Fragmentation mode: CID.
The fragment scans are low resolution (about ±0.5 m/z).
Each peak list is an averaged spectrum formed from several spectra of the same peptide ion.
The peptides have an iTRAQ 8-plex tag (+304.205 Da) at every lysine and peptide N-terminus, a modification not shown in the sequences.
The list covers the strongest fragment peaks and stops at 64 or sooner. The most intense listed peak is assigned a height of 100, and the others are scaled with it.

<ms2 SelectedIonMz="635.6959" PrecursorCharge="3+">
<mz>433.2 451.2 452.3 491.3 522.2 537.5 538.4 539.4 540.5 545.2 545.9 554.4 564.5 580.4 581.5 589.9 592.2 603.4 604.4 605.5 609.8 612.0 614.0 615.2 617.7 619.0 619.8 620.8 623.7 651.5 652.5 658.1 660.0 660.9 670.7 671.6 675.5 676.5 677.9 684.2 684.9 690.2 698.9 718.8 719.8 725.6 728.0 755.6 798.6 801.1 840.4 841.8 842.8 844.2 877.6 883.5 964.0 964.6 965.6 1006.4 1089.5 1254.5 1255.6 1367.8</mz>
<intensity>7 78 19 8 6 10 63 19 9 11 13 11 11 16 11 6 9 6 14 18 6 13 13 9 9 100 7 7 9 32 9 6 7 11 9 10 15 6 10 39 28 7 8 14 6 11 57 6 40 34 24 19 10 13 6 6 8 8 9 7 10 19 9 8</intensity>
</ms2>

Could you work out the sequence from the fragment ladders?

The precursor m/z of 635.6959 at charge 3+ translates to a neutral mass of 1904.066 Da.

y series, C-terminal residue first, counted from water plus a proton (19.018):
y1 451.2: +432.2 = K(+304.21)
y2 538.4: +87.2 = S
y3 651.5: +113.1 = L/I
y4 798.6: +147.1 = F
From the last y ion to the intact peptide (MH+): 1106.5 = an unresolved gap

Beginning at a proton (1.007), read the b ions from the N-terminus:
b1 491.3: +490.3 = W with the terminal +304.21
b2 592.2: +100.9 = T
b4 877.6: +285.4 = a gap, perhaps E + R, or V + W
b5 1006.4: +128.8 = E
b7 1254.5: +248.1 = a gap, perhaps F + T, or M(+15.99) + T
b8 1367.8: +113.3 = L/I
Taking water and the last b ion from MH+ leaves 519.3 = a gap, perhaps K(+304.21) + S

From b 1006.4, y 798.6 and the neutral mass: 101.1 = T

What the steps support is WT[gap 285.4]ETFLSK; they leave the rest open. Leu and Ile weigh the same, so both are written L.

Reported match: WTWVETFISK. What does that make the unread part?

- WV: calculated 285.148, observed 285.4
Its calculated mass is 1904.066 Da, and the precursor gives 1904.066.

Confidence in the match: high, 99%
Matched peaks:
y1	451.2
y1 iso1	452.3
b1	491.3
y2	538.4
y2 iso1	539.4
b6(2+)	554.4
y7(2+)	564.5
b2	592.2
b7-18(2+)	619.0
y3	651.5
y3 iso1	652.5
b8-18(2+)	675.5
b8(2+)	684.2
y9-18(2+)	698.9
b9(2+)	728.0
y4	798.6
b4	877.6
b5	1006.4
b7	1254.5
b7 iso1	1255.6
b8	1367.8